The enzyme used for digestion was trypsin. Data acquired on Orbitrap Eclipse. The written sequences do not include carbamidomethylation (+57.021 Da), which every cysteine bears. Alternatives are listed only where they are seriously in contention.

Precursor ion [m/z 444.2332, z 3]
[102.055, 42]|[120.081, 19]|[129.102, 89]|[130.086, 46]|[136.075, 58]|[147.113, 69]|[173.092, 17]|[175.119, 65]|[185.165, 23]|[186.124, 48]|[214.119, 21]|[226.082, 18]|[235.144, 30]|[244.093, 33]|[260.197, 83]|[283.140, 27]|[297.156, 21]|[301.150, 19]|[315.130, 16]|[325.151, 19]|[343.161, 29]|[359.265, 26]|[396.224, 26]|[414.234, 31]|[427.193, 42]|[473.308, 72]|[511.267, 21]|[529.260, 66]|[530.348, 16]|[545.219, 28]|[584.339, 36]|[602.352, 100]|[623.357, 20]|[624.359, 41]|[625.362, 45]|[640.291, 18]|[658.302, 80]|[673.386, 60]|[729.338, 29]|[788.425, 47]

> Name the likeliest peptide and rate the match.
DGKIDEAENVLK
How sure: 0.99

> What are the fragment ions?
102.055 → imm(E)
129.102 → y1-H2O
130.086 → y1-NH3
147.113 → y1
186.124 → int(GK)
214.119 → int(NV)
226.082 → int(EN-H2O)
244.093 → int(EN)
260.197 → y2
283.140 → b3-H2O
301.150 → b3
315.130 → int(AEN)
325.151 → int(ENV-H2O)
343.161 → int(ENV)
359.265 → y3
396.224 → b4-H2O
414.234 → b4
473.308 → y4
529.260 → b5
584.339 → y5-H2O
602.352 → y5
640.291 → b6-H2O
658.302 → b6
673.386 → y6
729.338 → b7

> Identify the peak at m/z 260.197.
Peak m/z 260.197 -> y2: the last 2 residues (LK), charge 1+.

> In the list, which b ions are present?
b3, b4, b5, b6 and b7.

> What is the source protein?
Uncharacterized protein (KIW84_063868, A0A9D4WB09, Pisum sativum), residues 348 to 359; it is shared, with other genes numbering 1.